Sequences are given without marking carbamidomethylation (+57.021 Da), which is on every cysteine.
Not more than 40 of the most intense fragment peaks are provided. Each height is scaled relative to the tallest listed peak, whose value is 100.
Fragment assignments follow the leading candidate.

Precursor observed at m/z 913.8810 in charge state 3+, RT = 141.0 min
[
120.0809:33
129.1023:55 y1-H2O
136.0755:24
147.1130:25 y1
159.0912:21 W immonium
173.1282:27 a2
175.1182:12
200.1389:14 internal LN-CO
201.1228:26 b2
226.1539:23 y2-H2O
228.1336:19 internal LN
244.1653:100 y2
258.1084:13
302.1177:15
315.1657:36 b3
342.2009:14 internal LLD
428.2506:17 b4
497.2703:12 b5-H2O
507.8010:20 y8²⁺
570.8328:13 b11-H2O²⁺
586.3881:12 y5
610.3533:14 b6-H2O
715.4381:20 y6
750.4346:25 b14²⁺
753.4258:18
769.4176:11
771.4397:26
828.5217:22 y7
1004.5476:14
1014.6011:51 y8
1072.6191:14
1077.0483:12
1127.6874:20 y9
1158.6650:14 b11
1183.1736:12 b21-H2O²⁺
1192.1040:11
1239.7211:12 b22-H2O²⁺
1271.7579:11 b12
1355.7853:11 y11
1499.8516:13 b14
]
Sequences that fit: {"SLNLSLKTSLTLLDLIWLEKTIPK": "99%"}
Theoretical neutral mass: 2738.6198 Da
Share of listed intensity explained: 77%
Order not shown by the fragments: S1-L2, S5-T11, K20-I22

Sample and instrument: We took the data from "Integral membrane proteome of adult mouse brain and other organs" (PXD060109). Sample organism: Mus musculus. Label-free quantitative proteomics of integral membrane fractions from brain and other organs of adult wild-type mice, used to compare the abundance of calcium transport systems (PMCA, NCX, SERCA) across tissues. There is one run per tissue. Recorded for this sample: genotype: wild type; material: heart; extract: integral membrane fraction (carbonate-extracted); time: adult. Proteolysis was carried out with trypsin.